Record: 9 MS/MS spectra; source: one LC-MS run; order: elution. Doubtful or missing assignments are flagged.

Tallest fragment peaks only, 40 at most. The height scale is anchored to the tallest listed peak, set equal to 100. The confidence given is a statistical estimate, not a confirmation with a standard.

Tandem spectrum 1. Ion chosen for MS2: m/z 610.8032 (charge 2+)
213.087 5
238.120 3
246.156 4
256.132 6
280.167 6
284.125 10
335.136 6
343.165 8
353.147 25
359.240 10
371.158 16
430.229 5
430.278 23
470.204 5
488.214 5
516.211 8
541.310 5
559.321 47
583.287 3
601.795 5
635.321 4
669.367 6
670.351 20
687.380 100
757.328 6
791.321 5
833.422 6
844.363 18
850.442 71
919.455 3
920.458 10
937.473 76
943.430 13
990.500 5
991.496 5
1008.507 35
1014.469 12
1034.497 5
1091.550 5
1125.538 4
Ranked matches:
#1 MLGWC[Propionamide]EAIAR (high, 99%)
Modifications: propionamide on C5 | Mass error: +6.3 ppm | Bond coverage: 5 of 9
Peaks accounted for:
y5	559.321
y4	430.278
b7-H2O	844.363
y3	359.240
y5++	280.167
parent-H2O++	601.795
y5-H2O	541.310
b6	791.321
y2	246.156
y7	919.455

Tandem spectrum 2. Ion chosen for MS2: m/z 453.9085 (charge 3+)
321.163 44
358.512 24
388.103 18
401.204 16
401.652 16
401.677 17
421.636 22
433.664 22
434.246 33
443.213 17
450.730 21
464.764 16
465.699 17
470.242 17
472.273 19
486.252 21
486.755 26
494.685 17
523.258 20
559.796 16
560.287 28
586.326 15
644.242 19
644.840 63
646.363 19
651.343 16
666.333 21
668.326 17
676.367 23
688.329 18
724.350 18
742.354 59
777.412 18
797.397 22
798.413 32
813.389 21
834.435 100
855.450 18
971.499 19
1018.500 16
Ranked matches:
#1 AGLFHGTELLC[Propionamide]K (high, 99%)
Modifications: propionamide on C11 | Mass error: +1.5 ppm | Bond coverage: 9 of 11
Peaks accounted for:
y7	834.435
y11++	644.840
y2	321.163
y3	434.246
y8++ isotope	486.755
y5	676.367
y8++	486.252
b8	813.389
b7-H2O	666.333
y8	971.499
y6	777.412
internal GTEL	401.204
y9++	559.796

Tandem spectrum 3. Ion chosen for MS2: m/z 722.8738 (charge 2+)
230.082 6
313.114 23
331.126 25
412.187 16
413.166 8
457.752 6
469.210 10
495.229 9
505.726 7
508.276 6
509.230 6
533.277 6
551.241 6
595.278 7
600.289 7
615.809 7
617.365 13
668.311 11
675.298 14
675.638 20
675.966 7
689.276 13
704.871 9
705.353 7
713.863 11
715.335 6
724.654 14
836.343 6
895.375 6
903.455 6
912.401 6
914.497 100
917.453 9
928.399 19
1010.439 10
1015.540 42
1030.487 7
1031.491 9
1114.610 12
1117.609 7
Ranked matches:
#1 NDTVTPAELSELR (fairly high, 90%)
Modifications: none | Mass error: +8.7 ppm | Bond coverage: 5 of 12
Peaks accounted for:
y8	914.497
y9	1015.540
b3	331.126
b3-H2O	313.114
b4-H2O	412.187
y5	617.365
y10	1114.610
parent-H2O++	713.863
b4-NH3	413.166
y9++	508.276
y8++	457.752
b2	230.082

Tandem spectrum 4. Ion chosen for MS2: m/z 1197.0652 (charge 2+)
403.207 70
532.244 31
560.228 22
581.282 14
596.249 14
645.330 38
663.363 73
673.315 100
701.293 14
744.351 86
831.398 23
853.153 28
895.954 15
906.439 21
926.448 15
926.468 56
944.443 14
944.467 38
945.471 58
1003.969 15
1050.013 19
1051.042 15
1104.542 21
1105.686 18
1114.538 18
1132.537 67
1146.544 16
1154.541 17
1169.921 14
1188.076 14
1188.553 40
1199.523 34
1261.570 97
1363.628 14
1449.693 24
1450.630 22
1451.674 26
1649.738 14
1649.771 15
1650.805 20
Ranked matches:
#1 MYGAHLASISTPEEQDFINNR (high, 99%)
Modifications: none | Mass error: +1.7 ppm | Bond coverage: 10 of 20
Peaks accounted for:
b6	673.315
y10	1261.570
b7	744.351
y5	663.363
y3	403.207
b11	1132.537
parent-NH3++	1188.553
b9	944.467
b8	831.398
b5	560.228
y7	906.439
y19++	1050.013
b11-H2O	1114.538
b9-H2O	926.448
y14	1649.771
parent-H2O++	1188.076

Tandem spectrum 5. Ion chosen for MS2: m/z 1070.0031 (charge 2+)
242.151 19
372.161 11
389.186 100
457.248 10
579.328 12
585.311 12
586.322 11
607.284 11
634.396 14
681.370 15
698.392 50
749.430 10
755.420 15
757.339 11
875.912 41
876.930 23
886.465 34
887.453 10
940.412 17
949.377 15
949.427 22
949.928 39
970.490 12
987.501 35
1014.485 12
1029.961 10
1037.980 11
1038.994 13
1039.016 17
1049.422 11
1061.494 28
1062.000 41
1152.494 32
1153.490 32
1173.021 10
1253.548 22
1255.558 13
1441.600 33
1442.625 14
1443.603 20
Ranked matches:
#1 LQM[Oxidation]PVLGMTPADDFC[Propionamide]QGTK (fairly high, 90%)
Modifications: oxidation on M3 and propionamide on C15 | Mass error: +3.3 ppm | Bond coverage: 8 of 18
Peaks accounted for:
b3	389.186
b6	698.392
parent-NH3++ isotope	1062.000
y16++	875.912
y17++ isotope	949.928
b9	987.501
b8	886.465
y13	1441.600
y10 isotope	1153.490
y10	1152.494
parent-NH3++	1061.494
y17++	949.427
y11	1253.548
b2	242.151
y17-H2O++	940.412
b7	755.420
b6-NH3	681.370
b6-CH4SO	634.396
b9-NH3	970.490
b5	585.311
y5	607.284
b3-NH3	372.161
internal M[Oxidation]PVL	457.248

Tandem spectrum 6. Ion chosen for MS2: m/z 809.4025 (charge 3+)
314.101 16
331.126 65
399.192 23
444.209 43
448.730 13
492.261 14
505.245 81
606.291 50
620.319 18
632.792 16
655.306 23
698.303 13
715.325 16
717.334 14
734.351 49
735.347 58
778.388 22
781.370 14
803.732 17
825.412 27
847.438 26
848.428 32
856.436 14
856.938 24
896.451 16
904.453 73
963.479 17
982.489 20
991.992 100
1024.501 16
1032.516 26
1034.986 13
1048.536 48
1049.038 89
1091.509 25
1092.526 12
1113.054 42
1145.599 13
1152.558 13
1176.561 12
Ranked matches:
#1 SNELGDVGVHC[Propionamide]VLQGLQTPSC[Propionamide]K (high, 99%)
Modifications: propionamide on C11 and propionamide on C21 | Mass error: +5.2 ppm | Bond coverage: 13 of 21
Peaks accounted for:
y18++	991.992
y19++ isotope	1049.038
y4	505.245
y8	904.453
b3	331.126
y5	606.291
y6	734.351
y19++	1048.536
b4	444.209
y20++	1113.054
y9	1032.516
y7	847.438
y15++ isotope	856.938
y13++	778.388
y17++	963.479
parent-NH3+++	803.732
b7	715.325
b12-NH3++	632.792
b3-NH3	314.101
y15++	856.436
b15-H2O++	781.370
y10	1145.599
b7-NH3	698.303

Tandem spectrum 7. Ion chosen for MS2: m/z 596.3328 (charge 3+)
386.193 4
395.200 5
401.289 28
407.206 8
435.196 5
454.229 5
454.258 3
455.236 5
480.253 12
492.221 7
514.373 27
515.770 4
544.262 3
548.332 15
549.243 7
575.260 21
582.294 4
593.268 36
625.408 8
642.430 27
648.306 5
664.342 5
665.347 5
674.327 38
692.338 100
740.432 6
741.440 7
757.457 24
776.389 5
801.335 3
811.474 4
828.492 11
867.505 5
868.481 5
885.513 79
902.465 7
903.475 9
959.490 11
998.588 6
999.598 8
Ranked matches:
#1 [Gln->pyro-Glu]-QRM[Oxidation]KM[Oxidation]VIGQLEGILR (fairly high, 90%)
Modifications: cyclisation to pyroglutamate on the N-terminus, oxidation on M3 and oxidation on M5 | Mass error: +9.6 ppm | Bond coverage: 6 of 14
Peaks accounted for:
y8	885.513
y3	401.289
b8++	480.253
y7	828.492
b8	959.490
b7	902.465
y9	998.588
b11++	665.347
y8-H2O	867.505
b6++	395.200
y8-NH3	868.481
y7-NH3	811.474
b6-H2O++	386.193
b9++	544.262

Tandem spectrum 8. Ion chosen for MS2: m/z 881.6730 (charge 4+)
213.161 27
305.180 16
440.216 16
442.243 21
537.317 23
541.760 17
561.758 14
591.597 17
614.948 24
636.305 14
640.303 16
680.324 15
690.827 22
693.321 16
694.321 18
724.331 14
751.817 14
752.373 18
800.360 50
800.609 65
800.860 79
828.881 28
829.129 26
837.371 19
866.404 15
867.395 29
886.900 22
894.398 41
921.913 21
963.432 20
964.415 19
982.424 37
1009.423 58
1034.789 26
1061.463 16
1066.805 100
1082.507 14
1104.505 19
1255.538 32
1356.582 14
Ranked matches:
#1 LVIPGGIDTSTHFHQTFMNATC[Propionamide]VDDFYHGTK (fairly high, 90%)
Modifications: propionamide on C22 | Mass error: +8.3 ppm | Bond coverage: 9 of 30
Peaks accounted for:
y28+++	1066.805
y28++++ 2nd isotope	800.860
y28++++ isotope	800.609
y28++++	800.360
y8	982.424
y10	1255.538
y7	867.395
b2	213.161
y4	442.243
y29+++	1104.505
y8-H2O	964.415
y6	752.373
y3	305.180
internal PGGID	440.216
y11	1356.582

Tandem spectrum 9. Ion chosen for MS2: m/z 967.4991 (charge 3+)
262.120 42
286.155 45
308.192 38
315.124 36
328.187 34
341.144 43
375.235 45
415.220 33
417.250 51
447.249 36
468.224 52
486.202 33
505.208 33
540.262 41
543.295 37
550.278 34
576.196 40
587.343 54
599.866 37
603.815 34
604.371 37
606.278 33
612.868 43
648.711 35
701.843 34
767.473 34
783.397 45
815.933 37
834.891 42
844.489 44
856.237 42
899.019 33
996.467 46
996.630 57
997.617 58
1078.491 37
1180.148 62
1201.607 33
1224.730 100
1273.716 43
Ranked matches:
#1 DDPNPVFNEAMIFSVPAIVLQDLSLR (low, 60%)
Peaks accounted for:
y11	1224.730
y3	375.235
y7	844.489
y11++	612.868

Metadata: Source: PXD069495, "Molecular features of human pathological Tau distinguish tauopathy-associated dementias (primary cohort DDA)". Species sampled: Homo sapiens. Recorded for this sample: material: cerebral cortex; clinical group: Alzheimer disease; extract: sarkosyl-insoluble fraction. The digestion used trypsin. Spectra from timsTOF Pro.